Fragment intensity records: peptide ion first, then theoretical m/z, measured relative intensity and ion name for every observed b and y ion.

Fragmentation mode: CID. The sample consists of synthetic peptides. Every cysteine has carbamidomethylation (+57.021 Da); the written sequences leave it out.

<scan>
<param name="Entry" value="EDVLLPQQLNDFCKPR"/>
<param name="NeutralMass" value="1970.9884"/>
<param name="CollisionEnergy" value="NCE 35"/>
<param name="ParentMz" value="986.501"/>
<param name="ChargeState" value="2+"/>
<mz>344.145 400.267 457.229 525.263 560.297 570.313 589.293 653.322 667.366 701.848 707.366 758.390 795.425 814.932 822.393 864.467 923.483 936.436 1036.567 1049.520 1150.610 1177.578 1265.637 1305.637 1402.690 1412.706 1515.774 1572.736 1628.858 1700.831 1797.884</mz>
<ab>5 1 7 3 4 7 1 1 1 77 22 23 1 9 4 28 2 11 1 8 1 6 3 2 100 1 5 1 1 1 1</ab>
<label>"b3" "y3" "b4" "y8 2+" "y4" "b5" "y9 2+" "y10 2+" "b6" "y11 2+" "y5" "y12 2+" "b7" "y13 2+" "y6" "y14 2+" "b8" "y7" "b9" "y8" "b10" "y9" "b11" "y10" "y11" "b12" "y12" "b13" "y13" "b14" "b15"</label>
</scan>

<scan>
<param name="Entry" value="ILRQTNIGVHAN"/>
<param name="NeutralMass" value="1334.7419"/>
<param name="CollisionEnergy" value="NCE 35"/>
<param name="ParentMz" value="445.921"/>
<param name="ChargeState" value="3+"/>
<mz>133.061 171.082 192.142 204.098 220.616 227.175 249.127 256.171 305.669 306.695 341.157 362.690 363.716 383.277 420.259 440.225 477.244 497.247 498.303 511.335 555.294 566.833 602.352 610.331 611.836 612.383 724.374 726.426 825.421 839.510 896.531 953.480 995.600</mz>
<ab>4 1 1 1 1 2 1 1 3 1 3 1 15 1 10 1 1 28 7 1 11 2 100 7 6 5 1 7 1 1 1 1 1</ab>
<label>"y1" "y3 2+" "b3 2+" "y2" "y4 2+" "b2" "y5 2+" "b4 2+" "y6 2+" "b5 2+" "y3" "y7 2+" "b6 2+" "b3" "b7 2+" "y4" "y9 2+" "y5" "b9 2+" "b4" "y10 2+" "b10 2+" "b11 2+" "y6" "y11 2+" "b5" "y7" "b6" "y8" "b7" "b8" "y9" "b9"</label>
</scan>

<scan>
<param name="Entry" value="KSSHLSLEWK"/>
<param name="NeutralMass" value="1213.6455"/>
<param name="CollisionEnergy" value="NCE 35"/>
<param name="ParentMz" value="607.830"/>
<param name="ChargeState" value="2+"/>
<mz>216.134 277.158 303.166 333.192 377.216 388.221 440.225 441.738 456.751 462.235 500.267 534.777 543.783 553.309 575.319 640.341 662.351 753.425 775.435 882.468 912.494 999.526 1068.547 1086.558</mz>
<ab>2 2 1 65 1 1 7 4 11 6 11 24 55 19 49 4 30 8 18 100 13 18 32 38</ab>
<label>"b2" "b5 2+" "b3" "y2" "b7 2+" "y6 2+" "b4" "b8 2+" "y7 2+" "y3" "y8 2+" "b9 2+" "y9 2+" "b5" "y4" "b6" "y5" "b7" "y6" "b8" "y7" "y8" "b9" "y9"</label>
</scan>

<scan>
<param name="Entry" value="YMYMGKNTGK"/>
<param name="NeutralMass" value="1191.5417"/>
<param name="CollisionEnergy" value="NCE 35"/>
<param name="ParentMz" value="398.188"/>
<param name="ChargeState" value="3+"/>
<mz>147.113 153.095 204.134 210.116 274.164 295.111 302.674 305.182 368.195 387.669 419.225 444.691 449.726 458.174 515.246 523.725 547.320 589.215 604.341 646.236 735.382 774.331 898.445</mz>
<ab>1 1 1 1 1 9 2 1 5 1 2 1 100 2 35 3 1 1 8 1 1 1 1</ab>
<label>"y1" "y3 2+" "y2" "y4 2+" "y5 2+" "b2" "y6 2+" "y3" "y7 2+" "b6 2+" "y4" "b7 2+" "y8 2+" "b3" "y9 2+" "b9 2+" "y5" "b4" "y6" "b5" "y7" "b6" "y8"</label>
</scan>

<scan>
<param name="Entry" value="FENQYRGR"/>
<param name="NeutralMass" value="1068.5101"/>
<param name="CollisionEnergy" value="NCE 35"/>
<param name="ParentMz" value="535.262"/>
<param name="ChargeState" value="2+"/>
<mz>175.119 232.140 276.156 277.118 340.185 388.242 391.161 397.207 419.696 448.206 519.220 551.305 679.363 682.283 793.406 838.384 895.406 922.449</mz>
<ab>16 11 6 14 5 16 3 100 8 13 70 6 11 7 5 4 22 4</ab>
<label>"y1" "y2" "y4 2+" "b2" "y5 2+" "y3" "b3" "y6 2+" "b6 2+" "b7 2+" "b4" "y4" "y5" "b5" "y6" "b6" "b7" "y7"</label>
</scan>

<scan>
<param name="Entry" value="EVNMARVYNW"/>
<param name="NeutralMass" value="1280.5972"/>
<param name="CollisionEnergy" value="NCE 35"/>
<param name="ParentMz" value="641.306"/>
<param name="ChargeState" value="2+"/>
<mz>205.097 229.118 319.140 343.161 351.174 369.190 470.229 474.202 482.203 482.239 527.250 539.261 545.239 576.785 581.272 701.340 737.373 800.408 808.410 939.451 963.472 1053.493 1077.515 1152.562</mz>
<ab>28 8 80 14 1 1 1 11 49 49 37 25 11 3 25 28 42 60 58 15 100 40 67 1</ab>
<label>"y1" "b2" "y2" "b3" "b6 2+" "y5 2+" "y7 2+" "b4" "y3" "b8 2+" "y8 2+" "b9 2+" "b5" "y9 2+" "y4" "b6" "y5" "b7" "y6" "y7" "b8" "y8" "b9" "y9"</label>
</scan>

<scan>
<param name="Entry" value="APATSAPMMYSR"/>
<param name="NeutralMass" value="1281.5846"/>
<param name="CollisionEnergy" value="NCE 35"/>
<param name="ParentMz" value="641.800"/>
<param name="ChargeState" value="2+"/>
<mz>240.134 262.151 341.182 425.214 428.196 428.214 499.251 522.236 556.255 596.304 606.281 687.295 727.344 784.348 855.385 858.385 942.417 1021.448 1043.465 1108.480 1114.502 1211.555</mz>
<ab>5 82 11 6 13 13 26 4 5 4 40 4 2 100 29 3 39 4 23 2 16 1</ab>
<label>"b3" "y2" "b4" "y3" "y7 2+" "b5" "b6" "y9 2+" "y4" "b7" "y11 2+" "y5" "b8" "y6" "y7" "b9" "y8" "b10" "y9" "b11" "y10" "y11"</label>
</scan>

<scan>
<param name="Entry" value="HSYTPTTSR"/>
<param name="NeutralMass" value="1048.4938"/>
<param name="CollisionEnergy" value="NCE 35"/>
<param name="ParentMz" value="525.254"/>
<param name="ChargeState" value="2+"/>
<mz>175.119 225.098 245.108 262.151 281.153 331.677 344.158 363.199 388.162 413.209 456.725 464.246 489.209 561.299 586.262 662.347 687.310 788.357 825.410 875.389 912.442</mz>
<ab>6 37 1 2 1 2 1 3 9 2 3 5 20 32 3 35 3 3 100 16 67</ab>
<label>"y1" "b2" "b4 2+" "y2" "y5 2+" "y6 2+" "b6 2+" "y3" "b3" "y7 2+" "y8 2+" "y4" "b4" "y5" "b5" "y6" "b6" "b7" "y7" "b8" "y8"</label>
</scan>

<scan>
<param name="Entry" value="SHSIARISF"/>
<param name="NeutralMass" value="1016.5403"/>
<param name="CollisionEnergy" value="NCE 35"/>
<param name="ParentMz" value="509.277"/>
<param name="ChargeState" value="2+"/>
<mz>166.086 213.111 225.098 253.118 297.174 312.130 326.680 353.716 366.202 383.222 397.232 425.214 426.738 465.761 496.251 522.303 593.341 652.353 706.425 765.437 793.457 852.469 930.516</mz>
<ab>4 1 62 4 1 11 4 1 1 8 1 2 35 13 2 4 17 3 37 4 100 4 1</ab>
<label>"y1" "b4 2+" "b2" "y2" "y5 2+" "b3" "b6 2+" "y6 2+" "y3" "b7 2+" "y7 2+" "b4" "b8 2+" "y8 2+" "b5" "y4" "y5" "b6" "y6" "b7" "y7" "b8" "y8"</label>
</scan>